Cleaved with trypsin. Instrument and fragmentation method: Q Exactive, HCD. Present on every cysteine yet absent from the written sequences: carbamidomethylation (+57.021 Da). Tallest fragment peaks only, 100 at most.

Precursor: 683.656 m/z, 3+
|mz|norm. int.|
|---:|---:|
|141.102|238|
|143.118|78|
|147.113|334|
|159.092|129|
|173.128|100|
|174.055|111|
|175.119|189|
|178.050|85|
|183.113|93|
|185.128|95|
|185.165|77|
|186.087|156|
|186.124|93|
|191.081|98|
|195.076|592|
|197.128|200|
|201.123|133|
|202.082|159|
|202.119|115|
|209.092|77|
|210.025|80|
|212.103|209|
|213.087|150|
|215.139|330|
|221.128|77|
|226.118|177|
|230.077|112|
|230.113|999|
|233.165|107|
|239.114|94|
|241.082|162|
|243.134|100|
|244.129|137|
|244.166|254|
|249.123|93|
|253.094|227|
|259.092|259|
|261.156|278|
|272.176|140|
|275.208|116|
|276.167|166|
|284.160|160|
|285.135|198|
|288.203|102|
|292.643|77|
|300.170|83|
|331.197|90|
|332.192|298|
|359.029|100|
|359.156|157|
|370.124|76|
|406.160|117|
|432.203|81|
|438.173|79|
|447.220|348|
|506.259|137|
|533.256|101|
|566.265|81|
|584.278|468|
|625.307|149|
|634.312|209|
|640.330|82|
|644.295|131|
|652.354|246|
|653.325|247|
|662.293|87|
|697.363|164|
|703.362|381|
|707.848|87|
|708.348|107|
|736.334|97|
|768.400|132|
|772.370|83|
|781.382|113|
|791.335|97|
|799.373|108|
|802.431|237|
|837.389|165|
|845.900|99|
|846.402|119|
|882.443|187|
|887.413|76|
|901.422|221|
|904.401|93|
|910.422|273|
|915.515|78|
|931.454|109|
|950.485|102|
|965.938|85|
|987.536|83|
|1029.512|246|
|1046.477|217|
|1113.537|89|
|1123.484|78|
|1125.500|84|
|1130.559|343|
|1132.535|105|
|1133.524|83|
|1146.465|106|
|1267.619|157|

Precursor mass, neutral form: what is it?
Neutral mass = 3 × (m/z − 1.00728) = 2047.946 Da.

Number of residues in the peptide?
The peptide is 17 residues long.

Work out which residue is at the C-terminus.
That is lysine (K).

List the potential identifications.
  TQEEFFHTFNALHDANK (confidence 0.99)

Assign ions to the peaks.
b(2) (230.113), y(5) (584.278), y(4) (447.220), y(10) (1130.559), y(1) (147.113), y(3) (332.192), y(2) (261.156), y(15)(2+) (910.422), int EE (259.092), y(9) (1029.512), int HD (253.094), y(15)-H2O(2+) (901.422), b(2)-H2O (212.103), y(11)(2+) (634.312), int FH (285.135), y(8) (882.443), y(14)-NH3(2+) (837.389), y(6) (697.363), int EE-H2O (241.082), y(11) (1267.619), b(3) (359.156), int NA (186.087), b(2)-NH3 (213.087), y(11)-H2O(2+) (625.307), y(2)-NH3 (244.129), y(9)-H2O(2+) (506.259), y(7) (768.400), y(14)(2+) 13C (846.402), int EEF (406.160), a(2) (202.119), y(13)(2+) (781.382), y(12)(2+) 13C (708.348), y(14)(2+) (845.900), int AL (185.128), int HT (239.114), int TF (249.123), y(10)-NH3 (1113.537), y(12)(2+) (707.848), y(16)-NH3(2+) (965.938), y(13)-H2O(2+) (772.370), y(5)-H2O (566.265), int FFH (432.203), int HDAN (438.173), y(5)(2+) (292.643), int TF-CO (221.128)

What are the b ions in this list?
b2 and b3.

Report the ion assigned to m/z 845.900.
The peak at m/z 845.900 is the ion y(14)(2+), which here means the last 14 residues (EFFHTFNALHDANK), charge 2+.